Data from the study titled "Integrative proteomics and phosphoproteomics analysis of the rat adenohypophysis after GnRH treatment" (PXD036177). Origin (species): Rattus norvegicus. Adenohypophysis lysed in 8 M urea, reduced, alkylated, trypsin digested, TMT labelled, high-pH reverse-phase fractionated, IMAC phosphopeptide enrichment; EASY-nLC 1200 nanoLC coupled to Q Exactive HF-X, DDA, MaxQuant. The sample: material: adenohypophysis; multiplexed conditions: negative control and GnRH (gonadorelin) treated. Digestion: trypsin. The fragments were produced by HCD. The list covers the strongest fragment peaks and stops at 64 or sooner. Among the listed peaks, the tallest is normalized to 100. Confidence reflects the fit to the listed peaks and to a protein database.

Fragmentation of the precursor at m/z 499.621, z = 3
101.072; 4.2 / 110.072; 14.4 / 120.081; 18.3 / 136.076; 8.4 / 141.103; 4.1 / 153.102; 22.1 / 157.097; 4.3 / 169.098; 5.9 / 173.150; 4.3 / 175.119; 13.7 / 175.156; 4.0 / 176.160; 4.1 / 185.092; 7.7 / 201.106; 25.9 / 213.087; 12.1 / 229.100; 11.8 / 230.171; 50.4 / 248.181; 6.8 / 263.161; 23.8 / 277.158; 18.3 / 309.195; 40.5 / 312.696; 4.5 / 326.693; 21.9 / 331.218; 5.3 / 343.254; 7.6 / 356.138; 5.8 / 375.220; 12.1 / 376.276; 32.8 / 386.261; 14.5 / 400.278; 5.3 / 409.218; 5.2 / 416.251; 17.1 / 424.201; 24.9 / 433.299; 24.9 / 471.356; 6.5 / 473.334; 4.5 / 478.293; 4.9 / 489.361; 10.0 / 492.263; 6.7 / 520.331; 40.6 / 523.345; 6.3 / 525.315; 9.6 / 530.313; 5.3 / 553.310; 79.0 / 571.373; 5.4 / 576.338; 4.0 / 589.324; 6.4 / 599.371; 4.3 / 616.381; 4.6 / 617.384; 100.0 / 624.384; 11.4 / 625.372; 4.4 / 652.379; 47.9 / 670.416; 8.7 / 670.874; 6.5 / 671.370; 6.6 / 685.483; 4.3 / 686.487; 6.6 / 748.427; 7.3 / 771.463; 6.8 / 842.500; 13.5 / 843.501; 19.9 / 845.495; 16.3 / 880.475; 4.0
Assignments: y1 at 376.276; y2 at 433.299; y3 at 520.331; y4 at 617.384; y4^2 at 309.195; y5 at 748.427; b1 at 416.251; b2 at 553.310; b2^2 at 277.158; b3 at 652.379; b3^2 at 326.693; b4^2 at 375.220; b5 at 880.475; y4-H2O at 599.371; a2 at 525.315; a3 at 624.384; int(PS-CO) at 157.097; int(PS) at 185.092; int(PM-CO) at 201.106; int(PM) at 229.100; Imm-H at 110.072; tag ion at 230.171
Best candidate: (tmt)-WHVPMPSGK(tmt), 0.99
Molecular formula: C64[13C]8H111N15[15N]2O15S; Monoisotopic mass: 1495.8375 Da; Share of listed intensity explained: 62%; From protein: Transmembrane protein 87A (Tmem87a, A0A8I6ACY3); Position in protein: 46-54; Organism: Rattus norvegicus